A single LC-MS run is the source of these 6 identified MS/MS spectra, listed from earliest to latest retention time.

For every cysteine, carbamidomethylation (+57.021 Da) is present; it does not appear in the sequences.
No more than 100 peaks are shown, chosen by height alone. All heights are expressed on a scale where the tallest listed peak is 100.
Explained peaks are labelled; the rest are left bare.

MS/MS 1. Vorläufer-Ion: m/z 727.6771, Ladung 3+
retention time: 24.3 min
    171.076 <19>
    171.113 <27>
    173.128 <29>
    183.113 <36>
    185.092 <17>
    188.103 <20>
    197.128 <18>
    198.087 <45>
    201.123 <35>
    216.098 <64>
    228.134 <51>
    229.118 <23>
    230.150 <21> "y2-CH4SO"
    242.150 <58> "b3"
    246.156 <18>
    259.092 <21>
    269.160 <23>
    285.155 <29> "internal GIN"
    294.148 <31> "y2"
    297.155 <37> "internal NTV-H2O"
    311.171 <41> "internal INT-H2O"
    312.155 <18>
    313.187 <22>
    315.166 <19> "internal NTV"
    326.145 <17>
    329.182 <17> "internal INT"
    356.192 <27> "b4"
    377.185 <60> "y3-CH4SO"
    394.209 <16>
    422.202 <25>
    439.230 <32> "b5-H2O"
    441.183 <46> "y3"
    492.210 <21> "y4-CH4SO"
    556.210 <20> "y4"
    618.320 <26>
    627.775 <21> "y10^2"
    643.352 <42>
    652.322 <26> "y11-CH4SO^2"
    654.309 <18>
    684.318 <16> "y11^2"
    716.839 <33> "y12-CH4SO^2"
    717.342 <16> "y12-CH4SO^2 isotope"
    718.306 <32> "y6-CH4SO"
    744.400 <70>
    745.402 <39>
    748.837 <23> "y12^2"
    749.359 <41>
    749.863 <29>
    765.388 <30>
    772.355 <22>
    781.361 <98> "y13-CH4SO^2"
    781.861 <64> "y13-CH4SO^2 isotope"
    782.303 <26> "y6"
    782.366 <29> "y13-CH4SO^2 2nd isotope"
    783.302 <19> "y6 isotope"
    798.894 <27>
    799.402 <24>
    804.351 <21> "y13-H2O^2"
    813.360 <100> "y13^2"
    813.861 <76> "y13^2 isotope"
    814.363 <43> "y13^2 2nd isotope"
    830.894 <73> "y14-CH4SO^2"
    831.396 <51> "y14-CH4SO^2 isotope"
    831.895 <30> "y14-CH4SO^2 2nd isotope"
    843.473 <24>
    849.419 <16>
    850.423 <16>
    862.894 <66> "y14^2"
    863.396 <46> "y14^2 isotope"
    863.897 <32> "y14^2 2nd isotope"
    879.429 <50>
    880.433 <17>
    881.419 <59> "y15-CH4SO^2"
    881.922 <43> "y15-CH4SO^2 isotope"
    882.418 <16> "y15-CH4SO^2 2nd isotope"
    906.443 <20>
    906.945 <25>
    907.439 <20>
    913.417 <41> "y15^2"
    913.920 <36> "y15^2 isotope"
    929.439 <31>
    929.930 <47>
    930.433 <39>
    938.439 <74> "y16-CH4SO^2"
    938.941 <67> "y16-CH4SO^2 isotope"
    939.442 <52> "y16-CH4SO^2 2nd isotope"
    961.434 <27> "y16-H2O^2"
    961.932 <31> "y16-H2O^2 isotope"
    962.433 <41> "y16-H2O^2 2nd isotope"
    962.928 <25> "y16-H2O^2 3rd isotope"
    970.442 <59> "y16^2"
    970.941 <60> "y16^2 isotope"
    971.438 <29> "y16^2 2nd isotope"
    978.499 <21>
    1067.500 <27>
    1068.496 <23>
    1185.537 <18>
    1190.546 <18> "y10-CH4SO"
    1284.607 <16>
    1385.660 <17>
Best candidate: AGINTVEELTNRTPEDM(+15.99)M(+15.99)K
Posterior probability: 99%
PTMs: oxidation on M17 and oxidation on M18
Molecular formula: C88H149N25O35S2
Precursor mass error: +0.2 ppm
Explained intensity: 61%

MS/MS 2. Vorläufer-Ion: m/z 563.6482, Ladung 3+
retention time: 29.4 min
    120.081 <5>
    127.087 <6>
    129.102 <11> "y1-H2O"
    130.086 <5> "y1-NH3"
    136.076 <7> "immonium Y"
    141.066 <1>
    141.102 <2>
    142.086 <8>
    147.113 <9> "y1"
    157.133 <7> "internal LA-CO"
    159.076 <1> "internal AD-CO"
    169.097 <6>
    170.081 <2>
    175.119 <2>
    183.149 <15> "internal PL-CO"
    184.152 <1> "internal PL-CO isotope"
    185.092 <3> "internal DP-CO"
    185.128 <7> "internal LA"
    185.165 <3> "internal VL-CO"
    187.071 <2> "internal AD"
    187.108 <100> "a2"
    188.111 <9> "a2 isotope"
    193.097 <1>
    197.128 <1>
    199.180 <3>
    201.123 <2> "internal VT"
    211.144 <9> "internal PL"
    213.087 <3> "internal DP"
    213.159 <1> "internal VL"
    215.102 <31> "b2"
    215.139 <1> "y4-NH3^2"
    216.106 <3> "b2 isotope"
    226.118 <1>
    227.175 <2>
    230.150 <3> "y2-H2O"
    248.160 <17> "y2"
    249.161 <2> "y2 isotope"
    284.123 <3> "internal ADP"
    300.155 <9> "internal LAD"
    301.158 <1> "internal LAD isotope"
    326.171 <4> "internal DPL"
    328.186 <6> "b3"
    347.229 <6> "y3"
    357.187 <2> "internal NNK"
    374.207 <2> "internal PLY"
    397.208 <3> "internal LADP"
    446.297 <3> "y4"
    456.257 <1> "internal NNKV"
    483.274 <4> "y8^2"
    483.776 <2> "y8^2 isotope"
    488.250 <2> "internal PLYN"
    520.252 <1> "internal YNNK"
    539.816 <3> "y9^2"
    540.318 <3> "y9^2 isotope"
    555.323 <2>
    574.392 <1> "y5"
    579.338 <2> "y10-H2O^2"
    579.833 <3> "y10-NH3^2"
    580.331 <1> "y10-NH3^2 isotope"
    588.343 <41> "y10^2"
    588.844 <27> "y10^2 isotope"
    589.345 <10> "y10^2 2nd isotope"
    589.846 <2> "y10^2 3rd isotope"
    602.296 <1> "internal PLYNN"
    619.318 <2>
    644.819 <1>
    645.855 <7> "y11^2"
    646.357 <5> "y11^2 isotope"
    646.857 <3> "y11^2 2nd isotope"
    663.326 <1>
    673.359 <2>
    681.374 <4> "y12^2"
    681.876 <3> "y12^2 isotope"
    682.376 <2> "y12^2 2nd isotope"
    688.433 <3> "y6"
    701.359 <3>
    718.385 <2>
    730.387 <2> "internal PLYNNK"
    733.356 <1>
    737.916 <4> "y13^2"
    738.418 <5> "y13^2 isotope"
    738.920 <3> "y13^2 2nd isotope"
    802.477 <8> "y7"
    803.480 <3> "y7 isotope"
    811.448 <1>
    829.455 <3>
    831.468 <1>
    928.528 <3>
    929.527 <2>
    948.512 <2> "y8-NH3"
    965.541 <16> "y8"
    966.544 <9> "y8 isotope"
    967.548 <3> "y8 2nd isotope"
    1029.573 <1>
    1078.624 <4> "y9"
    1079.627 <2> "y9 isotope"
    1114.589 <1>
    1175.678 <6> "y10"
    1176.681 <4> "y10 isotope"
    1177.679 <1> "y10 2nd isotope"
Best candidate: DVLADPLYNNKVVTK
Posterior probability: 99%
PTMs: none
Molecular formula: C76H125N19O24
Precursor mass error: +4.9 ppm
Explained intensity: 88%

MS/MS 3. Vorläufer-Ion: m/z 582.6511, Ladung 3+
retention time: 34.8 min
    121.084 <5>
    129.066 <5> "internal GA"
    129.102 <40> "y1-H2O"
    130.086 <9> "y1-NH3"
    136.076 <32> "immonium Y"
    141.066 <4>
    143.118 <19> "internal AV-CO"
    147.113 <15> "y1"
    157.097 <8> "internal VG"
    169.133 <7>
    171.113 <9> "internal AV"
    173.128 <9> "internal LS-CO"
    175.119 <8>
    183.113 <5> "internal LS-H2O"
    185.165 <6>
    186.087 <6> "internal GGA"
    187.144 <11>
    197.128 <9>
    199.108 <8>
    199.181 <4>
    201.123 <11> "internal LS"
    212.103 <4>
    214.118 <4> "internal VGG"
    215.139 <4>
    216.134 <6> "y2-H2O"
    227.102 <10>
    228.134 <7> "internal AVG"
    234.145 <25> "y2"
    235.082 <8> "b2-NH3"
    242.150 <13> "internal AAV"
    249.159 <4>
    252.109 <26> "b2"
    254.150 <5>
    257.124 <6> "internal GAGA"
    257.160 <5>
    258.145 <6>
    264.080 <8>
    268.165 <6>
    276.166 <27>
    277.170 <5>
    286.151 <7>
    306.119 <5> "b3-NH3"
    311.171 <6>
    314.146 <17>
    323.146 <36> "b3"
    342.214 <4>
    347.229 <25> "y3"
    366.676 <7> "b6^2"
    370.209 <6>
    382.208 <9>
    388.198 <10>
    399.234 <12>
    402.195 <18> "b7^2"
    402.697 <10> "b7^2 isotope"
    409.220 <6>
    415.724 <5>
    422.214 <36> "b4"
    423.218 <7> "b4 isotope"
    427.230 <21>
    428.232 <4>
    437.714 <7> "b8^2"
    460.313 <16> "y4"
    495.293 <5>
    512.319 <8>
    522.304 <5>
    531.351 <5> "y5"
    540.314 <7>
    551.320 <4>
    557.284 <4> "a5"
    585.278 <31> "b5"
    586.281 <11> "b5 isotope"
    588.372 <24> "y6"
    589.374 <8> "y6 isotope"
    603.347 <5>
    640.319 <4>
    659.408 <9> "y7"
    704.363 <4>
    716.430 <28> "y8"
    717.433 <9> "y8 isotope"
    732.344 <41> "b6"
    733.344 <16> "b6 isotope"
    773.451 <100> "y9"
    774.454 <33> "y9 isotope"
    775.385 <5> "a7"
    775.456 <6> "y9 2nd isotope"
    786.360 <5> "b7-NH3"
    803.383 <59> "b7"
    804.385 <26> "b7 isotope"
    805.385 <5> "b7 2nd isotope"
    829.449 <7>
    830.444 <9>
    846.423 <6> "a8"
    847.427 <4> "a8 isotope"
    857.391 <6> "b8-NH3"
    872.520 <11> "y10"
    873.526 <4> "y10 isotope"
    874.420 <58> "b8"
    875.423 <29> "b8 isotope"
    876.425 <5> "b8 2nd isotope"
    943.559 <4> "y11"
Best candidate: NHAVYFAAVGGAGALLSK
Posterior probability: 99%
PTMs: none
Molecular formula: C80H124N22O22
Precursor mass error: +3.1 ppm
Explained intensity: 76%

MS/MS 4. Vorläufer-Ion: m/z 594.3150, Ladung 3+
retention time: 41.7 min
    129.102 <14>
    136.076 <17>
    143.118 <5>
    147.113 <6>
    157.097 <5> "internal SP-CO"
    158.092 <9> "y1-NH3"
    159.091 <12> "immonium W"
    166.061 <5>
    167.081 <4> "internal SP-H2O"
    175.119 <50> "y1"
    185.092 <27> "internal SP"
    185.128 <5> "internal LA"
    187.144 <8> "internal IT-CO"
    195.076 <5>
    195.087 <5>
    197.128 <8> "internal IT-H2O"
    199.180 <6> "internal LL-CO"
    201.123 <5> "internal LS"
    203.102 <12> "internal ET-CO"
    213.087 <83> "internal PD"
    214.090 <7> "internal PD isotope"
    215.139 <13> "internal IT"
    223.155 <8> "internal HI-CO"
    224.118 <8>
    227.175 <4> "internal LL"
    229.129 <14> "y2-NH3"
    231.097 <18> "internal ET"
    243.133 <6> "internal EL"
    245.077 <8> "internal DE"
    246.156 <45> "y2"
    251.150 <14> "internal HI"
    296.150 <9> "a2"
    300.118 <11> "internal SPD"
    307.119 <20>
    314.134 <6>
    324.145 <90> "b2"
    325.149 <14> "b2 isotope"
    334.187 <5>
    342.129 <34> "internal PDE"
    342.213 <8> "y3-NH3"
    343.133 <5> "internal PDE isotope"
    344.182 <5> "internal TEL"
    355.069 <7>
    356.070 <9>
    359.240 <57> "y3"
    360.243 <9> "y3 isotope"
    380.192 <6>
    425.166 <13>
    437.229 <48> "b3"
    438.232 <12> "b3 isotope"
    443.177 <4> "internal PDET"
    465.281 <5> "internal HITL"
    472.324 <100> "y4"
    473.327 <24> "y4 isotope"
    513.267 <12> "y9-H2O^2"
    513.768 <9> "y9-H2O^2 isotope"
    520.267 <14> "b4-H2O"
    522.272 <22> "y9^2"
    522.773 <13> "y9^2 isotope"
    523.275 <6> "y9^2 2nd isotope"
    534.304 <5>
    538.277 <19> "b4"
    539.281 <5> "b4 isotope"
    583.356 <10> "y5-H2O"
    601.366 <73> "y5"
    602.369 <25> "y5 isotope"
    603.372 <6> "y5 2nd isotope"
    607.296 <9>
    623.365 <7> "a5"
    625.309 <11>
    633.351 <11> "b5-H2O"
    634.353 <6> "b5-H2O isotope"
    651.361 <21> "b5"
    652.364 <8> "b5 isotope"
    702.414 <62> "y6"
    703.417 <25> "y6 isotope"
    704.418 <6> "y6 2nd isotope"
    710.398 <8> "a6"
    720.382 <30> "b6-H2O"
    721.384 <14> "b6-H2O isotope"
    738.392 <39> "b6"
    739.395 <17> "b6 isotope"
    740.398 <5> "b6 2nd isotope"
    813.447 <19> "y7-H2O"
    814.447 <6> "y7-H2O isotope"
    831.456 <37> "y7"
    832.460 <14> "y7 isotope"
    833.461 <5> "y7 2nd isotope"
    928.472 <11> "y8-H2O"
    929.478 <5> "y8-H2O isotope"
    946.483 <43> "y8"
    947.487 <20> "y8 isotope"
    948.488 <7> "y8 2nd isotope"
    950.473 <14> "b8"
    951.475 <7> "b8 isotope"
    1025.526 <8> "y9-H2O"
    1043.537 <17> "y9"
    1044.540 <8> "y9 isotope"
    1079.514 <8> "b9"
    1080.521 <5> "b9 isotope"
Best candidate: WHITLSPDETELLAR
Posterior probability: 99%
PTMs: none
Molecular formula: C80H125N21O25
Precursor mass error: +4.3 ppm
Explained intensity: 91%

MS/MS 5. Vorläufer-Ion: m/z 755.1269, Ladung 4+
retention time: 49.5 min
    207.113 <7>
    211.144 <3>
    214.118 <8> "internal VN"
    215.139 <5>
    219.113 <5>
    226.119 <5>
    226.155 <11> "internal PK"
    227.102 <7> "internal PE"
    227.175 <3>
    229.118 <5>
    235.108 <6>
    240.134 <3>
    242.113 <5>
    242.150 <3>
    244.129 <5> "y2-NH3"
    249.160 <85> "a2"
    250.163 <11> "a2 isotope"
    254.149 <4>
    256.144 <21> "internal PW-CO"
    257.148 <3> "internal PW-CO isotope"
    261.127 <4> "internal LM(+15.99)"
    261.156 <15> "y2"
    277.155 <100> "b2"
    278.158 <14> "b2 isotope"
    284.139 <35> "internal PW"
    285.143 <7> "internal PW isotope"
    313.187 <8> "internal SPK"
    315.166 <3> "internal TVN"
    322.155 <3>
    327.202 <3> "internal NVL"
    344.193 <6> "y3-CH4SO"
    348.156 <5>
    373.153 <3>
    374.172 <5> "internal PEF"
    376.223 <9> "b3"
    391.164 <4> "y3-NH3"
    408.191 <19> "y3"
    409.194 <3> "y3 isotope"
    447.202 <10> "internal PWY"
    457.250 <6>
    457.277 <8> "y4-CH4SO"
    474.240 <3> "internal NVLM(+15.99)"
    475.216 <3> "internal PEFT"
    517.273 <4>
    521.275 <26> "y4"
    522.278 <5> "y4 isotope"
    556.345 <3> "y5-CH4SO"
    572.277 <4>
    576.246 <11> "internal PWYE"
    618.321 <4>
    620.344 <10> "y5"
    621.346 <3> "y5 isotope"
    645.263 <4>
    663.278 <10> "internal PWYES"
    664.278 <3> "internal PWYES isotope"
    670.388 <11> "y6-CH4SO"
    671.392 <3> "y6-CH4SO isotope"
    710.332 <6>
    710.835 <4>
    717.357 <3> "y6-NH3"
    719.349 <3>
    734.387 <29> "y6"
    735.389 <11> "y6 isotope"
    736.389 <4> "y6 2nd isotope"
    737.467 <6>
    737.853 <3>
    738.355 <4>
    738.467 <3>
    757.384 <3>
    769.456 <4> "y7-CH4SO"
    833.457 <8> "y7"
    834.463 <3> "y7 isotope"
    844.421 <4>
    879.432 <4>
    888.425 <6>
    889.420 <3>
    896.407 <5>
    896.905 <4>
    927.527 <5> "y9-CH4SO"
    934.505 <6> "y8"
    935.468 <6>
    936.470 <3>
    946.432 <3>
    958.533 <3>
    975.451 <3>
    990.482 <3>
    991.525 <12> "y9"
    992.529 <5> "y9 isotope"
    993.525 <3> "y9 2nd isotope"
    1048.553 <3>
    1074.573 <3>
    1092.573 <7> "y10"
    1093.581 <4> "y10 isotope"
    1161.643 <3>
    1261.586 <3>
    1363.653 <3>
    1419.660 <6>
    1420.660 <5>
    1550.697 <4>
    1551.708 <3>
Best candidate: LYVPWYESPKPEFTGMTGTVNVLM(+15.99)NK
Posterior probability: 99%
PTMs: oxidation on M24
Molecular formula: C139H209N31O40S2
Precursor mass error: +2.3 ppm
Explained intensity: 75%

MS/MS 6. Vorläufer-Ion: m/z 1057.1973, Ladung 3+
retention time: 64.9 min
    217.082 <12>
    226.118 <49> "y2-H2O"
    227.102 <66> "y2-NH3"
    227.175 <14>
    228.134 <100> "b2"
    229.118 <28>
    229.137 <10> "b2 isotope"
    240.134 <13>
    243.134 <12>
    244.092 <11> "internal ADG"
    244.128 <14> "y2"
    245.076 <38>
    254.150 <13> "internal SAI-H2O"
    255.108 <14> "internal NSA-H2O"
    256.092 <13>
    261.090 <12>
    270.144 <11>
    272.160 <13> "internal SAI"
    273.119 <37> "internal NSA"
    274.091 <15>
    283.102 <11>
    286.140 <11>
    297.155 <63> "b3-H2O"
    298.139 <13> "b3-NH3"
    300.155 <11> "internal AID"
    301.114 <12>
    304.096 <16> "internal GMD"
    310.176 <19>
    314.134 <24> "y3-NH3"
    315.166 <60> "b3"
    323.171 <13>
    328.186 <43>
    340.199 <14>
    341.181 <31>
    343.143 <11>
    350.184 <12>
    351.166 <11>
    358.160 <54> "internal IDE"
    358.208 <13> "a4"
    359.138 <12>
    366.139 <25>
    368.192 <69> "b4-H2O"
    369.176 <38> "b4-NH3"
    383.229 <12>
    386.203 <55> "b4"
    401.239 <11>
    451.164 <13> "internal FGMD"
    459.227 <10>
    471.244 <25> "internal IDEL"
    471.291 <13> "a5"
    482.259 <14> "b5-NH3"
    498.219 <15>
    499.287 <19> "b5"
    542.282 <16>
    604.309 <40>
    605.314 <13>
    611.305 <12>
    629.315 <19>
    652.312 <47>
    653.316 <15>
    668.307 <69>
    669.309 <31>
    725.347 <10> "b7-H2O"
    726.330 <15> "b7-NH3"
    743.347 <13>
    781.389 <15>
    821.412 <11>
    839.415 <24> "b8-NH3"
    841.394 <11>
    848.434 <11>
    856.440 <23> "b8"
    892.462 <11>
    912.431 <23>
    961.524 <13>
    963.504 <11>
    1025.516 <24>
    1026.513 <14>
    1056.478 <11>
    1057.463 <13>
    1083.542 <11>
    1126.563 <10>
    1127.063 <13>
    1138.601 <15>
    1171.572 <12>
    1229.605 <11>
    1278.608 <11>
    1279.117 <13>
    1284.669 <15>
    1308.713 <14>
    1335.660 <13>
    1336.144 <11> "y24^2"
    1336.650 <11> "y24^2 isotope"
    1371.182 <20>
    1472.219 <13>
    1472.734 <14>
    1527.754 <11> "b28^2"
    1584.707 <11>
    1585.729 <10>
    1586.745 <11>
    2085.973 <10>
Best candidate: LNSAIDELLADGTVKEISEKYFGMDVSQP
Posterior probability: 90%
PTMs: none
Molecular formula: C139H221N33O49S
Precursor mass error: +5.2 ppm
Explained intensity: 46%

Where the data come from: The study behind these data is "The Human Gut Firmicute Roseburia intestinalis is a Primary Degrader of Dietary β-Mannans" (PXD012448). organism=Roseburia intestinalis L1-82. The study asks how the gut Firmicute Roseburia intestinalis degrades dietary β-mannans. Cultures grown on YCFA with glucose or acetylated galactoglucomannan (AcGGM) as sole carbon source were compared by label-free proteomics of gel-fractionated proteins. The sample: strain: L1-82; genome: PRJNA30005; medium: YCFA with 0.5% glucose; time: mid-exponential phase. Proteolytic enzyme: trypsin. Acquired on Q Exactive with HCD.